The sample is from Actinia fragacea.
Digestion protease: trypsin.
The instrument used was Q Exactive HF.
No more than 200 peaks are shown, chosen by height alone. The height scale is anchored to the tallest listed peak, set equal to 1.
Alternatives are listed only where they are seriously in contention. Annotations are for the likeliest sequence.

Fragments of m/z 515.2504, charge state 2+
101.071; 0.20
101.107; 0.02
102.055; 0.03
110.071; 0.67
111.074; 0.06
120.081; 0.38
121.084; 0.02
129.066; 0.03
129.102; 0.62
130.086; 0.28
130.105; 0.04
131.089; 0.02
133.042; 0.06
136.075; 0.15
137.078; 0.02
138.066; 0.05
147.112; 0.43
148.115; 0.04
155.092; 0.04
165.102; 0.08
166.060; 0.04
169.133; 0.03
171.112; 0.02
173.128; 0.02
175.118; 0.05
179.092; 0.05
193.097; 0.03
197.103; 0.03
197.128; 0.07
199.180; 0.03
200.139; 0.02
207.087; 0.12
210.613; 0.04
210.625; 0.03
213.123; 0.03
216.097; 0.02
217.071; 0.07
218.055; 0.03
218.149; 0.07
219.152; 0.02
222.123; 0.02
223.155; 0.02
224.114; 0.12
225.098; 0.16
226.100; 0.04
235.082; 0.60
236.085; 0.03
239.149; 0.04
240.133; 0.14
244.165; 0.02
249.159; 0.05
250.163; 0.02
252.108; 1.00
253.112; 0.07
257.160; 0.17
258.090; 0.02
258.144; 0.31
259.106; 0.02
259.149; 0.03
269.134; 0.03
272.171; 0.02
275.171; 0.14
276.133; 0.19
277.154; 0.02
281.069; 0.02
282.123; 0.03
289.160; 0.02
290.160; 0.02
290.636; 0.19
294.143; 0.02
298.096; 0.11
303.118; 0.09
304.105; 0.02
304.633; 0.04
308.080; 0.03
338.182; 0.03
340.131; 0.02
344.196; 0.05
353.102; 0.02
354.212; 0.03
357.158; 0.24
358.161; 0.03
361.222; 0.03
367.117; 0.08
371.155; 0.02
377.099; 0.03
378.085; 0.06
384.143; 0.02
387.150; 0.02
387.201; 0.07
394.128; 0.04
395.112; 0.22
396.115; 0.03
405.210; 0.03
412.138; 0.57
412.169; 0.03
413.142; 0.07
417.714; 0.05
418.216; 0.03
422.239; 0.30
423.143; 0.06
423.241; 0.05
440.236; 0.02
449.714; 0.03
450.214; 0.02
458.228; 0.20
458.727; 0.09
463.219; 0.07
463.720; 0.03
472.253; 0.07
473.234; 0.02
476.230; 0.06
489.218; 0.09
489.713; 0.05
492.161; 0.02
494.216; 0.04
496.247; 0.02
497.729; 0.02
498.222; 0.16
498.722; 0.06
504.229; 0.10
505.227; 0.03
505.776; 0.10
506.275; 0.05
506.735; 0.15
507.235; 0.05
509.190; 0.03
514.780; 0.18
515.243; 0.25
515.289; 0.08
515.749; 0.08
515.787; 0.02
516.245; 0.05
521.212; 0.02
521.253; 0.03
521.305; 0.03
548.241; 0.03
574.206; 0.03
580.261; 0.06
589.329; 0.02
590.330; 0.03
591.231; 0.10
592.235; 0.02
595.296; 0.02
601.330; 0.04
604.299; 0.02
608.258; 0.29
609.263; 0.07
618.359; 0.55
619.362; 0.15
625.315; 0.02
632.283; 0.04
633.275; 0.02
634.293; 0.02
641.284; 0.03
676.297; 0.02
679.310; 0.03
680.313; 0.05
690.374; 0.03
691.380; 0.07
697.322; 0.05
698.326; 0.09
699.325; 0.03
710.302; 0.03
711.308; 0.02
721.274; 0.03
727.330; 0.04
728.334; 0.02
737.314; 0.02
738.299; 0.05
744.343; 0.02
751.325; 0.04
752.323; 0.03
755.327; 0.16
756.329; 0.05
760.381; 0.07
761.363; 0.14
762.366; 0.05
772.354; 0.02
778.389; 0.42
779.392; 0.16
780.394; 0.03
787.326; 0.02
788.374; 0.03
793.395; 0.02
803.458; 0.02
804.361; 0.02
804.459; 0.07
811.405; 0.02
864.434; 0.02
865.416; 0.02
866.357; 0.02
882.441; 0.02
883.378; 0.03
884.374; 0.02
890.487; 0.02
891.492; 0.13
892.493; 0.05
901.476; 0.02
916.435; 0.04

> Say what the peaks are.
147.112 (y1); 275.171 (y2); 422.239 (y3); 521.305 (y4); 618.359 (y5); 778.389 (y6); 458.228 (y7^2+); 252.108 (b2); 412.138 (b3); 509.190 (b4); 608.258 (b5); 304.633 (b5^2+); 755.327 (b6); 883.378 (b7); 129.102 (y1-H2O); 130.086 (y1-NH3); 257.160 (y2-H2O); 258.144 (y2-NH3); 405.210 (y3-NH3); 601.330 (y5-NH3); 761.363 (y6-NH3); 449.714 (y7-NH3^2+); 235.082 (b2-NH3); 394.128 (b3-H2O); 395.112 (b3-NH3); 492.161 (b4-NH3); 591.231 (b5-NH3); 737.314 (b6-H2O); 738.299 (b6-NH3); 866.357 (b7-NH3); 224.114 (a2); 384.143 (a3); 580.261 (a5); 727.330 (a6); 506.735 (parent-NH3^2+); 169.133 (int(PV-CO)); 197.128 (int(PV)); 258.090 (int(C(cam)P)); 276.133 (int(FQ)); 298.096 (int(HC(cam))); 344.196 (int(PVF)); 357.158 (int(C(cam)PV)); 472.253 (int(PVFQ)); 494.216 (int(HC(cam)PV)); 504.229 (int(C(cam)PVF)); 101.071 (immonium Q); 101.107 (immonium K); 110.071 (immonium H); 120.081 (immonium F); 133.042 (immonium C(cam)); 111.074 (immonium H 13C); 121.084 (immonium F 13C); 130.105 (y1-H2O 13C); 131.089 (y1-NH3 13C); 148.115 (y1 13C); 236.085 (b2-NH3 13C); 253.112 (b2 13C); 259.149 (y2-NH3 13C); 358.161 (int(C(cam)PV) 13C); 396.115 (b3-NH3 13C); 413.142 (b3 13C); 423.241 (y3 13C); 450.214 (y7-NH3^2+ 13C); 458.727 (y7^2+ 13C); 505.227 (int(C(cam)PVF) 13C); 507.235 (parent-NH3^2+ 13C); 592.235 (b5-NH3 13C); 609.263 (b5 13C); 619.362 (y5 13C); 728.334 (a6 13C); 756.329 (b6 13C); 762.366 (y6-NH3 13C); 779.392 (y6 13C); 780.394 (y6 13C2); 884.374 (b7 13C)

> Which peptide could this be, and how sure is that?
NHC(cam)PVFQK (0.99)
Apparently also in the isolation window: HSITGSNLAK, charge 2, m/z 514.28; its peaks: 218.149 (y2); 225.098 (b2); 338.182 (b3); 496.247 (b5); 589.329 (y6); 690.374 (y7); 697.322 (b7); 803.458 (y8); 890.487 (y9)